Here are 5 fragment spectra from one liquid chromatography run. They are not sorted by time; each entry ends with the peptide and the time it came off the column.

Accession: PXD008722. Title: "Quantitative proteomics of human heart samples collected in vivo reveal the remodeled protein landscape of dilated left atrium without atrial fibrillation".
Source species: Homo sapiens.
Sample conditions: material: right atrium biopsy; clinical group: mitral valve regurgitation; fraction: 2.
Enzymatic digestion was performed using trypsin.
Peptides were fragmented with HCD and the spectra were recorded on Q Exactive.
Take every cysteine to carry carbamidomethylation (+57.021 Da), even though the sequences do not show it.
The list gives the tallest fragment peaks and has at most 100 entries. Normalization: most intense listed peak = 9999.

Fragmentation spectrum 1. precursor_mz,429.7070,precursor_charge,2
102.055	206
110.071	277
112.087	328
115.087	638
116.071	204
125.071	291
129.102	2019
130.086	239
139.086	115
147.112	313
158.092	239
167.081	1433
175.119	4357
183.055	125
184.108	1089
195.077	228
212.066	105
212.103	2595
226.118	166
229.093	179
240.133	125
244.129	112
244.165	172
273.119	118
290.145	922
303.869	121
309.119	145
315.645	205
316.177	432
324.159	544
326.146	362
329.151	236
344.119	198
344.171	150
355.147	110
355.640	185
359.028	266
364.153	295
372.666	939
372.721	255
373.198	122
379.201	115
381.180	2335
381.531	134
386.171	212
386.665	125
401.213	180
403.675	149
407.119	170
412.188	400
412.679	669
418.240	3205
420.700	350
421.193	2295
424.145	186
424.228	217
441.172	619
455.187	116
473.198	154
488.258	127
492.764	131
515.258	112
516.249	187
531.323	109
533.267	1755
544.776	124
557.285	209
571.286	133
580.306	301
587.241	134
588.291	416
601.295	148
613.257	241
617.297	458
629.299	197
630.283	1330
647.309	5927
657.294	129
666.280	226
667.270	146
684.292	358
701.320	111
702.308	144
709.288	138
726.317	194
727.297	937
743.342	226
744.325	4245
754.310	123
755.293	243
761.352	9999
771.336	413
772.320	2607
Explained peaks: 761.35 = y6 | 647.31 = y5 | 175.12 = y1 | 744.33 = y6-NH3 | 418.24 = y3 | 212.10 = b2 | 381.18 = y6(2+) | 421.19 = precursor-NH3(2+) | 533.27 = y4 | 630.28 = y5-NH3 | 184.11 = a2 | 372.67 = y6-NH3(2+) | 290.15 = y2 | 441.17 = b4 | 324.16 = y5(2+) | 326.15 = b3 | 684.29 = b6 | 420.70 = precursor-H2O(2+) | 112.09 = Imm-R-NH3 | 158.09 = y1-NH3 | 195.08 = b2-NH3 | 743.34 = y6-H2O | 666.28 = b6-H2O | 315.65 = y5-NH3(2+) | 344.12 = internal NND | 629.30 = y5-H2O | 424.15 = b4-NH3 | 401.21 = y3-NH3 | 229.09 = internal NN | 473.20 = internal NDKD | 667.27 = b6-NH3 | 309.12 = b3-NH3 | 273.12 = y2-NH3 | 515.26 = y4-H2O | 244.13 = internal DK
Top hit: PNNDKDR (confidence 99%)
RT: 4.7 min

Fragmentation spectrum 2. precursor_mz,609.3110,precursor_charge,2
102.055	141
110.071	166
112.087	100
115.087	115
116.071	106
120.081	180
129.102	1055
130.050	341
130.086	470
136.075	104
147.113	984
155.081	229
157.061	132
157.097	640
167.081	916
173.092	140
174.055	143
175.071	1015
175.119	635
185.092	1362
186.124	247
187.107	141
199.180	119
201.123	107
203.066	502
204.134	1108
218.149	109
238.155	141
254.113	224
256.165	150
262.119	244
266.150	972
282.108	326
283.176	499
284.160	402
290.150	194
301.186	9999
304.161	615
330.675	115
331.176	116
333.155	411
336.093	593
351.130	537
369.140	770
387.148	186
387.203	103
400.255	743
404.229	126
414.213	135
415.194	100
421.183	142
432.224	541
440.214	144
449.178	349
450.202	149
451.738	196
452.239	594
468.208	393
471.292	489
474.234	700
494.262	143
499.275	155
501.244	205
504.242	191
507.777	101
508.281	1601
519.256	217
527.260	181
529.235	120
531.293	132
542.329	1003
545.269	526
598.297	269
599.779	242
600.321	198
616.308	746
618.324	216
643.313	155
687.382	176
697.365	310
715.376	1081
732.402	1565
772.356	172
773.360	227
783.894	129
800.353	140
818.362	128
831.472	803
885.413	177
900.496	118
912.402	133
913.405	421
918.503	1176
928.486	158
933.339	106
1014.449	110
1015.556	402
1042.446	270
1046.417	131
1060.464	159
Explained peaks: 301.19 = y3 | 508.28 = y10(2+) | 732.40 = y7 | 185.09 = internal SP | 918.50 = y9 | 204.13 = y2 | 715.38 = y7-NH3 | 129.10 = y1-H2O | 175.07 = a2 | 542.33 = y6 | 147.11 = y1 | 167.08 = internal SP-H2O | 831.47 = y8 | 369.14 = b4-H2O | 616.31 = internal PSVW[+3.9949]AA | 400.26 = y4 | 474.23 = internal PSVW[+3.9949] | 157.10 = internal SP-CO | 432.22 = internal VW[+3.9949]AA | 545.27 = internal PSVW[+3.9949]A | 203.07 = b2 | 283.18 = y3-H2O | 471.29 = y5 | 130.09 = y1-NH3 | 333.16 = internal W[+3.9949]AA | 284.16 = y3-NH3 | 1015.56 = y10 | 468.21 = b5-H2O | 282.11 = b3-H2O | 186.12 = y2-H2O | 262.12 = internal W[+3.9949]A | 155.08 = internal PG | 290.15 = internal VW[+3.9949] | 387.15 = b4 | 499.28 = y10-H2O(2+) | 187.11 = y2-NH3 | 800.35 = b8-H2O | 818.36 = b8 | 900.50 = y9-H2O
Top hit: DSPSVW[+3.9949]AAVPGK (confidence 90%)
RT: 35.7 min

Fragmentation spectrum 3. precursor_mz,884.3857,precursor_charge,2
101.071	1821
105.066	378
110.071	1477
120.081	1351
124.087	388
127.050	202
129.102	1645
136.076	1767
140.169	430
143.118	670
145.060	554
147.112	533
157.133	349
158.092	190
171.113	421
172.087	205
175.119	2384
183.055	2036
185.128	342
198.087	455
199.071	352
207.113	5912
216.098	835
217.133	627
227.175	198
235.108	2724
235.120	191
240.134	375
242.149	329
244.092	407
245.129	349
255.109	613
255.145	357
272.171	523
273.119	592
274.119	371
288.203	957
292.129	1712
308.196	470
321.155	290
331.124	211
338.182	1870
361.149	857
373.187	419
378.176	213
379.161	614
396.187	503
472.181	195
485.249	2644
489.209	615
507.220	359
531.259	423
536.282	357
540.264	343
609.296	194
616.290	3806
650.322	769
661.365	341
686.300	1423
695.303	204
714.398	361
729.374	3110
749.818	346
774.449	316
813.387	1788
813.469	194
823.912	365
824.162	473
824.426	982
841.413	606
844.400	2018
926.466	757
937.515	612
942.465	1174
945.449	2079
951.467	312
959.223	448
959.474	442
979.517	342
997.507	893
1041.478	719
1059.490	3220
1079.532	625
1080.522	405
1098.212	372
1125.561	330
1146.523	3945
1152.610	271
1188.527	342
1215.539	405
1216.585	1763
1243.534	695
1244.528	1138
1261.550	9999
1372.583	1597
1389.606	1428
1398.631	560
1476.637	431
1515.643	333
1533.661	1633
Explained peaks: 1261.55 = y10 | 207.11 = a2 | 1146.52 = y9 | 616.29 = y4 | 1059.49 = y8 | 729.37 = y5 | 235.11 = b2 | 485.25 = y3 | 175.12 = y1 | 945.45 = y7 | 844.40 = y6 | 338.18 = y2 | 101.07 = Imm-Q | 136.08 = Imm-Y | 292.13 = b3 | 1533.66 = y13 | 1372.58 = y11-NH3 | 1389.61 = y11 | 686.30 = y11-H2O(2+) | 120.08 = Imm-F | 1244.53 = y10-NH3 | 361.15 = b4-H2O | 216.10 = internal SQ | 1041.48 = y8-H2O | 1243.53 = y10-H2O | 489.21 = b5-H2O | 379.16 = b4 | 255.11 = internal GSQ-H2O | 273.12 = internal GSQ | 145.06 = internal GS | 198.09 = internal SQ-H2O | 1476.64 = y12 | 244.09 = internal QN[+0.9840] | 274.12 = b3-H2O | 507.22 = b5 | 1515.64 = y13-H2O | 321.16 = y2-NH3 | 331.12 = internal SQN[+0.9840] | 695.30 = y11(2+) | 127.05 = internal GS-H2O | 158.09 = y1-NH3
Top hit: SFGSQN[+0.9840]SNTDIMFYR (confidence 99%)
RT: 47.7 min

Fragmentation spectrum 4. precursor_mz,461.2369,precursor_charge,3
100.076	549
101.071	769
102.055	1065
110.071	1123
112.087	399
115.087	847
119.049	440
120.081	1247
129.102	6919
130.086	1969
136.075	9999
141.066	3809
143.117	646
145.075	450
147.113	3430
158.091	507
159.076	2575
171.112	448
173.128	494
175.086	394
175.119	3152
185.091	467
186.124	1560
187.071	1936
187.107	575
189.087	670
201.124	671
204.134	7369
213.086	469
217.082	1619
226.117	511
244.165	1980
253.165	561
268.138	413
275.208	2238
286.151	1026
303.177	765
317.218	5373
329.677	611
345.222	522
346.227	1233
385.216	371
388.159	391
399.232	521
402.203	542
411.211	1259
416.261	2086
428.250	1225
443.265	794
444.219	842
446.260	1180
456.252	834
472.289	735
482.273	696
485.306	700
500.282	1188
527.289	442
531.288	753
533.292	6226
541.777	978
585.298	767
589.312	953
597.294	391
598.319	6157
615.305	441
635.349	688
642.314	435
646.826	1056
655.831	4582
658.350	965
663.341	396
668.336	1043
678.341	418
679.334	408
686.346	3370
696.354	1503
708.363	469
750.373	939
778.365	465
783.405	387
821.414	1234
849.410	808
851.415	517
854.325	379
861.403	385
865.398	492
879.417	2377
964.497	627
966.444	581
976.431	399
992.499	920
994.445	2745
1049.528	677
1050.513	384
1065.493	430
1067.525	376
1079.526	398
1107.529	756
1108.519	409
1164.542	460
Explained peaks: 136.08 = Imm-Y | 204.13 = y2 | 129.10 = y1-H2O | 533.29 = y5 | 598.32 = y10(2+) | 317.22 = y3 | 655.83 = y11(2+) | 147.11 = y1 | 686.35 = b6 | 159.08 = a2 | 130.09 = y1-NH3 | 187.07 = b2 | 217.08 = internal SQ[+0.9840] | 186.12 = y2-H2O | 696.35 = y6 | 821.41 = a7 | 428.25 = y4-H2O | 500.28 = internal LRET | 446.26 = y4 | 102.06 = Imm-E | 646.83 = y11-H2O(2+) | 668.34 = b6-H2O | 286.15 = internal RE | 541.78 = y9(2+) | 658.35 = a6 | 589.31 = y10-H2O(2+) | 456.25 = b4 | 849.41 = b7 | 585.30 = b5 | 189.09 = internal SQ[+0.9840]-CO | 143.12 = internal LG-CO | 187.11 = y2-NH3 | 399.23 = internal LRE | 171.11 = internal LG | 678.34 = y6-H2O | 268.14 = internal RE-H2O | 679.33 = y6-NH3 | 112.09 = Imm-R-NH3 | 385.22 = internal DLR
Top hit: ADLRETYSQ[+0.9840]LGK (confidence 99%)
RT: 30.2 min

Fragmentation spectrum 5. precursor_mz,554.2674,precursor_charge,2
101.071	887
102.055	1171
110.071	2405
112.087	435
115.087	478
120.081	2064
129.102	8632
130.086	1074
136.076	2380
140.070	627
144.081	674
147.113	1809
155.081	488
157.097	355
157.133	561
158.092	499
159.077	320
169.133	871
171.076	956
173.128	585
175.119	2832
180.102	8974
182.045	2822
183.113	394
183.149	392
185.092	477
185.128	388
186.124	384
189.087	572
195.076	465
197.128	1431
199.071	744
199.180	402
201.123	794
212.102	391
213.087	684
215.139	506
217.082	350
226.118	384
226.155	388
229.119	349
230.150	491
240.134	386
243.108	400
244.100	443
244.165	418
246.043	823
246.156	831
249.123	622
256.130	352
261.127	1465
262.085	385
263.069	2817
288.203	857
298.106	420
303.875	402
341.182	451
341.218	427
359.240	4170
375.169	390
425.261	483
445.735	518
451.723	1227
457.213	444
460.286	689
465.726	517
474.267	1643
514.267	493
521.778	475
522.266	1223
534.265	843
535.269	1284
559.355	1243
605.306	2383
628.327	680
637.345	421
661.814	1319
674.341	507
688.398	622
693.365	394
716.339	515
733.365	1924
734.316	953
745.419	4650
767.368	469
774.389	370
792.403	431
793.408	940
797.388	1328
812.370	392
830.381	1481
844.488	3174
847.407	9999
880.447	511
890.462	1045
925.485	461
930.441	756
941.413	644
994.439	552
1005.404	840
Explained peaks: 847.41 = y7 | 359.24 = y3 | 605.31 = y5 | 733.37 = y6 | 474.27 = y4 | 830.38 = y7-NH3 | 261.13 = b2 | 197.13 = b2-CH4SO | 522.27 = precursor-CH4SO(2+) | 101.07 = Imm-Q | 288.20 = y2 | 930.44 = y8-CH4SO | 994.44 = y8 | 716.34 = y6-NH3 | 112.09 = Imm-R-NH3 | 375.17 = b3
Top hit: LM[+15.9949]NQMN[+0.9840]ARL (confidence 99%)
RT: 26.8 min